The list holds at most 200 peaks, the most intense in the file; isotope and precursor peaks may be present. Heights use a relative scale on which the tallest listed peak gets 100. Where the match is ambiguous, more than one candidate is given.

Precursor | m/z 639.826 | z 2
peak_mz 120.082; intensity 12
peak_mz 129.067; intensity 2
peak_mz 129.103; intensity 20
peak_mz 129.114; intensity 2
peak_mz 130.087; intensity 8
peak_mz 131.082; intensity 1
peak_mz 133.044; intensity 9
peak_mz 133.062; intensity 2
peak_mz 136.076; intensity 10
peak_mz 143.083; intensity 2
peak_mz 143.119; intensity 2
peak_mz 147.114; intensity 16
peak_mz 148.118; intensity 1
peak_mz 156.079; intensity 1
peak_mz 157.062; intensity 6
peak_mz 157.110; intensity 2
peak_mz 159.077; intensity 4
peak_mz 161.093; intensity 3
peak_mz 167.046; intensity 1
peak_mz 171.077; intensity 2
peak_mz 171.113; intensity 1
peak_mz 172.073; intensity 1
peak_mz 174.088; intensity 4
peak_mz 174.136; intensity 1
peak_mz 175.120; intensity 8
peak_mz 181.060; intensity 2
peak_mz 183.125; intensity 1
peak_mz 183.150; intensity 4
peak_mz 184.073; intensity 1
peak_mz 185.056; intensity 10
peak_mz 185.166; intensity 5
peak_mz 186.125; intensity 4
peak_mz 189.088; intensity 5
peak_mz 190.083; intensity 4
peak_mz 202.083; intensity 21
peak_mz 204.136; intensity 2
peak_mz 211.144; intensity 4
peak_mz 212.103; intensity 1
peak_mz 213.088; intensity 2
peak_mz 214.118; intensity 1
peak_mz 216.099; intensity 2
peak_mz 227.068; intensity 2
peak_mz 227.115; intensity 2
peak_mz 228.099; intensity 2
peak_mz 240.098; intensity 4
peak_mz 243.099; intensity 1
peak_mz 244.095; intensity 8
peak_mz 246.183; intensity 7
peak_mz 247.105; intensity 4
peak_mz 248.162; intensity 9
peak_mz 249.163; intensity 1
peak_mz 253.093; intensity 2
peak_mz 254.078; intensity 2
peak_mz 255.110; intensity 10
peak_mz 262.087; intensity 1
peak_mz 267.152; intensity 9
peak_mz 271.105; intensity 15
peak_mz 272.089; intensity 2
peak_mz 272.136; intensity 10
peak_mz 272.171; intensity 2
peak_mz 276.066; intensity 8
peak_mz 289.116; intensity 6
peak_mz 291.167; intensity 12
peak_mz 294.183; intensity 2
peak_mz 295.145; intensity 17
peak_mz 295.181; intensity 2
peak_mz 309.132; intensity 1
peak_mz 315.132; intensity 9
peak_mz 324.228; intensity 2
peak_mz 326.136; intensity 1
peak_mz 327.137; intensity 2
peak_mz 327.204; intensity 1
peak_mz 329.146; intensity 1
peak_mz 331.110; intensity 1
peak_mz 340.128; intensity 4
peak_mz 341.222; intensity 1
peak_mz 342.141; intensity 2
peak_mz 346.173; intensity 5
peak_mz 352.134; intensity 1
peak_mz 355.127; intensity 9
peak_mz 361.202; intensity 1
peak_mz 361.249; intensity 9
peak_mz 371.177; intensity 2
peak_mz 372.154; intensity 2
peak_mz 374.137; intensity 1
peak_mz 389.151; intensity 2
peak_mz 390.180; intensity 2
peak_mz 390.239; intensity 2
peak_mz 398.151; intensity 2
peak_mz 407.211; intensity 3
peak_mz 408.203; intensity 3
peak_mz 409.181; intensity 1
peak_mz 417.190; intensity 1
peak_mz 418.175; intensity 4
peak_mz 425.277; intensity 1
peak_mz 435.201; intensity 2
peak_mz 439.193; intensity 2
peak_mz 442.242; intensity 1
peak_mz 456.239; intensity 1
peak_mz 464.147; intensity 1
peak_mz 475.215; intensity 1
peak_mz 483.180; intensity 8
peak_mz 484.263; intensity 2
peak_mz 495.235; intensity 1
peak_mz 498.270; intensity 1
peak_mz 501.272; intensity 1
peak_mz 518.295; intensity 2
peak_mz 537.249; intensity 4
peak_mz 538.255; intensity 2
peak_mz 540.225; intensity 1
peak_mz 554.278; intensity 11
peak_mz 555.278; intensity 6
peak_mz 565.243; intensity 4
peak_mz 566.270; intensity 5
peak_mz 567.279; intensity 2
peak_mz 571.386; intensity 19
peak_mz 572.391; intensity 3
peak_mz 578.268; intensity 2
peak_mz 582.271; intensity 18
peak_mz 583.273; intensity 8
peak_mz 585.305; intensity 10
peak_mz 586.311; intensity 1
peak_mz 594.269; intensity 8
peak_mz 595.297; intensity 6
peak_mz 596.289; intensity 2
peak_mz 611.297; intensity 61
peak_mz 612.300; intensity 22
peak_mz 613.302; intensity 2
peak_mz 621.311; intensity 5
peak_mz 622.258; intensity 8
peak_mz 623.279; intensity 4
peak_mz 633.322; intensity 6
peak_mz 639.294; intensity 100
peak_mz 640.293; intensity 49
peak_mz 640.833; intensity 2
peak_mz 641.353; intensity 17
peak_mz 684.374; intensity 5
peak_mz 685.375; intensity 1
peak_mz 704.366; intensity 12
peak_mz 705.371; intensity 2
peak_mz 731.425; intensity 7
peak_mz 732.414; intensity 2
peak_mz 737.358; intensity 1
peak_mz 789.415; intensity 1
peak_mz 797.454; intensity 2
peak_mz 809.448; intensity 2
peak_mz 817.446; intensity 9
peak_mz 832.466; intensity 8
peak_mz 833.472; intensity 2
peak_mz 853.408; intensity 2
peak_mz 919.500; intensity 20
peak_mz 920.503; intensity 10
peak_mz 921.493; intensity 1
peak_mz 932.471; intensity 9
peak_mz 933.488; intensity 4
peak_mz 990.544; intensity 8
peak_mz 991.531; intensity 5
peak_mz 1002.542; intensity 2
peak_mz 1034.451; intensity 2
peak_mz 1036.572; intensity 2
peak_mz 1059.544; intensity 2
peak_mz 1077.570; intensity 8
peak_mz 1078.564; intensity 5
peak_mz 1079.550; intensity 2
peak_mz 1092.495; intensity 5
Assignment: SNSASTC(cam)PILTK [0.99]
Mods: carbamidomethylation on C7; Bonds covered: 9 of 11; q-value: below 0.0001; Residues the ladder does not order: S1-N2, P8-I9
Peak labels: 202.083 [b(2)] | 919.500 [y(8)] | 129.103 [y(1)-H2O] | 571.386 [y(5)] | 147.114 [y(1)] | 271.105 [b(3)-H2O] | 920.503 [y(8)+i] | 185.056 [b(2)-NH3] | 133.044 [Imm-C(cam)] | 248.162 [y(2)] | 361.249 [y(3)] | 130.087 [y(1)-NH3] | 1077.570 [y(10)] | 990.544 [y(9)] | 832.466 [y(7)] | 731.425 [y(6)] | 289.116 [b(3)] | 1078.564 [y(10)+i] | 174.088 [a(2)] | 572.391 [y(5)+i] | 342.141 [b(4)-H2O] | 371.177 [C(cam)PI internal] | 833.472 [y(7)+i] | 272.089 [b(3)-NH3] | 484.263 [C(cam)PIL internal] | 324.228 [PIL internal] | 425.277 [PILT internal] | 148.118 [y(1)+i] | 249.163 [y(2)+i] | 184.073 [b(2)-H2O]

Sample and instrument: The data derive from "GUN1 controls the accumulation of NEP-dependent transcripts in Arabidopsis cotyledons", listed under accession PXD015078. Taxonomy: Arabidopsis thaliana. Soluble proteins from ground 6 DAS seedlings in HEPES buffer, short SDS-PAGE, in-gel trypsin digestion; nanoLC on a 40 cm C18 column, 60 min gradient, Q Exactive HF DDA (top 30). Sample details: strain: Col-0; genotype: wild type; material: seedlings (cotyledons); treatment: lincomycin; time: 6 days after sowing; extract: soluble protein fraction. enzyme=trypsin.